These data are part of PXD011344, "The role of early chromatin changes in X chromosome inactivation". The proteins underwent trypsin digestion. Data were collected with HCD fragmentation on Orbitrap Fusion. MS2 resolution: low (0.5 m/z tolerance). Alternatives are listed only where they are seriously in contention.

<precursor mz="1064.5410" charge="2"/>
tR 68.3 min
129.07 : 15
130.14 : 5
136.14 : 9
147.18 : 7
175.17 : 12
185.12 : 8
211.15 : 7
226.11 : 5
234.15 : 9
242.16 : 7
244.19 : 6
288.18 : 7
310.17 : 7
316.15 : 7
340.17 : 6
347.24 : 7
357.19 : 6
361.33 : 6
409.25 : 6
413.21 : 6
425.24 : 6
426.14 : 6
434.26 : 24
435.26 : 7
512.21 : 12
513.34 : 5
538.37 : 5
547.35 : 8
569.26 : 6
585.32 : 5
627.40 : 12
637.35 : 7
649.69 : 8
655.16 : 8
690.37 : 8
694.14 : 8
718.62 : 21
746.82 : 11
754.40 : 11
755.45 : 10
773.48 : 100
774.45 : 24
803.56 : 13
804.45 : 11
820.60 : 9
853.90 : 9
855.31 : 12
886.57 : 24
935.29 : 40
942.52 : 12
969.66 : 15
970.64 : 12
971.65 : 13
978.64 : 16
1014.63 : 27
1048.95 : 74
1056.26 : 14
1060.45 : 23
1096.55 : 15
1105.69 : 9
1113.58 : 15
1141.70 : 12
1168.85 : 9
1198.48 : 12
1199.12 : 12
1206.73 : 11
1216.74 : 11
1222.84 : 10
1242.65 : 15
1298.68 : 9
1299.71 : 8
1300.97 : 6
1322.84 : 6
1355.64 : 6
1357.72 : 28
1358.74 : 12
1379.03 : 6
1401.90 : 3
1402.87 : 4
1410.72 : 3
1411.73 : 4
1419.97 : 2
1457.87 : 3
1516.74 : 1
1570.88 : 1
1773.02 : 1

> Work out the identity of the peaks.
y_1-H2O (129.07), y_1 (147.18), y_2 (234.15), b_3-H2O (242.16), b_4-NH3 (340.17), y_3 (347.24), b_4 (357.19), y_4 (434.26), y_4 isotope (435.26), y_5 (547.35), b_7-NH3 (655.16), b_8-NH3 (754.40), y_7 (773.48), y_7 isotope (774.45), y_8 (886.57), y_17 2+ (935.29), y_18-H2O 2+ (969.66), y_18 2+ (978.64), y_9 (1014.63), b_11-H2O (1096.55), y_10 (1113.58), y_11 or b_12 (1242.65), b_13 (1355.64), y_12 (1357.72), y_12 isotope (1358.74), y_14 (1570.88)

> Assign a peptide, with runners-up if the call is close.
ATSPSNNVDEVQIPEISLSK
Match probability: 0.99
Could also be: n/a

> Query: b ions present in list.
b4 and b13.

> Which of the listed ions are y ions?
y1, y2, y3, y4, y5, y7, y8, y9, y10, y12, y14, y17 and y18.